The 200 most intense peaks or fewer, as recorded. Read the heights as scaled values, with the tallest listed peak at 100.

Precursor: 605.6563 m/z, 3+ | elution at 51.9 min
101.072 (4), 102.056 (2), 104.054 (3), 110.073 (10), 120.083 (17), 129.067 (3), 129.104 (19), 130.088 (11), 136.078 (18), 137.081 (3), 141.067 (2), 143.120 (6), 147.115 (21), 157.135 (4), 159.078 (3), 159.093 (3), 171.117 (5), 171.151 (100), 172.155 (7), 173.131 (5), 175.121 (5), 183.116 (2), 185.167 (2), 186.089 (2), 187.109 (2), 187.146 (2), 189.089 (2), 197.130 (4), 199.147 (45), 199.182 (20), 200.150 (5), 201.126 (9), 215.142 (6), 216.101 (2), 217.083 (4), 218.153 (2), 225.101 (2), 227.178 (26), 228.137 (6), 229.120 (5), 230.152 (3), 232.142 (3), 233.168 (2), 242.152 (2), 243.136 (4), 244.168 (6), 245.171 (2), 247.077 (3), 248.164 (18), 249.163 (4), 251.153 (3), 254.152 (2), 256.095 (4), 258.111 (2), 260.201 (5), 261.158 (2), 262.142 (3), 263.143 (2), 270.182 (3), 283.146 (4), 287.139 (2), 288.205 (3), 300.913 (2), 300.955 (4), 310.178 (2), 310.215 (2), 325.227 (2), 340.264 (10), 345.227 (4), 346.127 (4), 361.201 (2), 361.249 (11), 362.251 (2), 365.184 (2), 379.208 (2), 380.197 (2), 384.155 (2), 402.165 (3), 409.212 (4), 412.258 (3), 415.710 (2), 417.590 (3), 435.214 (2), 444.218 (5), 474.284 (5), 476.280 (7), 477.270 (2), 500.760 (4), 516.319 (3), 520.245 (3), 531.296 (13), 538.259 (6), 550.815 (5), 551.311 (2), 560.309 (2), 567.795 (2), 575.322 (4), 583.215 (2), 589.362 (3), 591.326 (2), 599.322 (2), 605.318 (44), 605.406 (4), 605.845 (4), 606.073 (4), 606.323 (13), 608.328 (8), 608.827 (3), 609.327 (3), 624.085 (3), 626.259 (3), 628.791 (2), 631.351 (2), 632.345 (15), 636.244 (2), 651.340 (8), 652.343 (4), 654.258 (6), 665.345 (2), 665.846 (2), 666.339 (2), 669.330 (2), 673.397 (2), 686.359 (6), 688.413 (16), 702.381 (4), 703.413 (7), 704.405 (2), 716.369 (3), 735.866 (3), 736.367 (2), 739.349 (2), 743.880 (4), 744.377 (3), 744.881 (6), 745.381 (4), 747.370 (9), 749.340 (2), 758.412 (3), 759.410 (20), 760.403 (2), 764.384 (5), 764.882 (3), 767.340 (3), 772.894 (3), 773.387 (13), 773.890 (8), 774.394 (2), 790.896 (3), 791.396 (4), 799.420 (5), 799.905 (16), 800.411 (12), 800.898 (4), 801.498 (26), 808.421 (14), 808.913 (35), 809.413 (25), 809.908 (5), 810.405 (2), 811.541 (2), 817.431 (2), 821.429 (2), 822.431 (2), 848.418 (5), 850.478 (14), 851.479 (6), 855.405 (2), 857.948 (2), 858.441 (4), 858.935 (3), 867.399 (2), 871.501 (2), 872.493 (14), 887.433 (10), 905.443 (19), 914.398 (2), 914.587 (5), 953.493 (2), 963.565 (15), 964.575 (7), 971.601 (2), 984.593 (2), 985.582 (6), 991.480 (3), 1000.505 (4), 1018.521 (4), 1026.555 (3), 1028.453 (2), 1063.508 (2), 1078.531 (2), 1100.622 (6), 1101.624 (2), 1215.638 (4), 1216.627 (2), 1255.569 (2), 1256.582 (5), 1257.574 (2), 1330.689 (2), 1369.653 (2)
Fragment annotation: 101.072 = int(AG-CO), 110.073 = imm. H, 120.083 = imm. F, 129.067 = int(AG), 129.104 = y1-H2O, 130.088 = y1-NH3, 141.067 = int(GT-H2O), 143.120 = int(VA-CO), 147.115 = y1, 159.078 = int(GT), 171.117 = int(VA), 171.151 = a2, 172.155 = a2 iso1, 186.089 = int(AGG), 187.146 = int(LT-CO), 189.089 = int(TD-CO), 197.130 = int(LT-H2O), 199.147 = b2, 200.150 = b2 iso1, 201.126 = int(LD-CO), 215.142 = int(LT), 216.101 = int(GGT), 217.083 = int(TD), 228.137 = int(NL), 229.120 = int(LD), 230.152 = y2-H2O, 248.164 = y2, 251.153 = int(HL), 270.182 = b3, 287.139 = int(AGGT), 361.249 = y3, 362.251 = y3 iso1, 476.280 = y4, 550.815 = y9 2+, 589.362 = y5, 599.322 = y10-H2O 2+, 608.328 = y10 2+, 608.827 = y10 2+ iso1, 609.327 = y10 2+ iso2, 665.846 = y11 2+, 703.413 = y6, 716.369 = y12 2+, 735.866 = y13-H2O 2+, 736.367 = y13-H2O 2+ iso1, 744.881 = y13 2+, 745.381 = y13 2+ iso1, 764.384 = y14-H2O 2+, 764.882 = y14-H2O 2+ iso1, 773.387 = y14 2+, 773.890 = y14 2+ iso1, 774.394 = y14 2+ iso2, 799.905 = y15-H2O 2+, 800.411 = y15-H2O 2+ iso1, 808.913 = y15 2+, 809.413 = y15 2+ iso1, 809.908 = y15 2+ iso2, 810.405 = y15 2+ iso3, 850.478 = y7, 851.479 = y7 iso1, 858.441 = y16 2+, 858.935 = y16 2+ iso1, 963.565 = y8, 964.575 = y8 iso1, 1100.622 = y9, 1101.624 = y9 iso1, 1215.638 = y10, 1330.689 = y11
Ranking: {"VVAGGTDN(+0.98)HLFNLDLTK": "99%"}
Modifications: deamidation on N8
Chemical formula: C80H127N21O27
Calculated monoisotopic mass: 1813.9210 Da
Explained intensity: 48%
Bond coverage: 16 of 16
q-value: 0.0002

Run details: The sample: material: bacterial cells; medium: meat simulation medium; time: exponential growth phase. The proteins had been digested by trypsin. Tandem mass spectra were obtained on Q Exactive HF-X by means of HCD fragmentation.